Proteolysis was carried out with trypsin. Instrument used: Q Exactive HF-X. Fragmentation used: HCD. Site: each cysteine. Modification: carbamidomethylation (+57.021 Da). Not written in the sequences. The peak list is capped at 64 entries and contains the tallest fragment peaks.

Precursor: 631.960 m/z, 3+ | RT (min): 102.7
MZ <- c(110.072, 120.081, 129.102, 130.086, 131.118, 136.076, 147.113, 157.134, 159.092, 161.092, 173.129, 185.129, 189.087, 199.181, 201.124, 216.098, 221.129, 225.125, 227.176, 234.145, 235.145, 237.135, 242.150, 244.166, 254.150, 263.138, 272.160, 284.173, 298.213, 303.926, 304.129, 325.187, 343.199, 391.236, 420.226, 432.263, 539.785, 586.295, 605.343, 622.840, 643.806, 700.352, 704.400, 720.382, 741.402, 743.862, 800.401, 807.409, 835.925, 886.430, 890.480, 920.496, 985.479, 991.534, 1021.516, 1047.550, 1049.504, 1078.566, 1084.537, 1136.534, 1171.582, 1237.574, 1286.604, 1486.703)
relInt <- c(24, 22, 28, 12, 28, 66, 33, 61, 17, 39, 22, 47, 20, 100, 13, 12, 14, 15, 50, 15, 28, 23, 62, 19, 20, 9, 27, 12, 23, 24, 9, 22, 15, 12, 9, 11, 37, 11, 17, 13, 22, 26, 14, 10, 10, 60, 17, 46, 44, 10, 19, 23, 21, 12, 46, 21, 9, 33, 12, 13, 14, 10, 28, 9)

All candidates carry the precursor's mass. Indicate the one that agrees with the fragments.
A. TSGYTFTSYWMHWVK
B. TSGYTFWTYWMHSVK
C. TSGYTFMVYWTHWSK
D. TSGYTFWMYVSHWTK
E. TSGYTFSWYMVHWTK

TSGYTFTSYWMHWVK (A).

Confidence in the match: secure
Peak assignments: {"110.072": "Imm-H", "120.081": "Imm-F", "129.102": "y1-H2O", "130.086": "y1-NH3", "136.076": "Imm-Y", "147.113": "y1", "159.092": "Imm-W", "161.092": "a2", "189.087": "b2", "432.263": "y3", "700.352": "y5", "886.430": "y6", "1049.504": "y7", "1136.534": "y8", "1237.574": "y9"}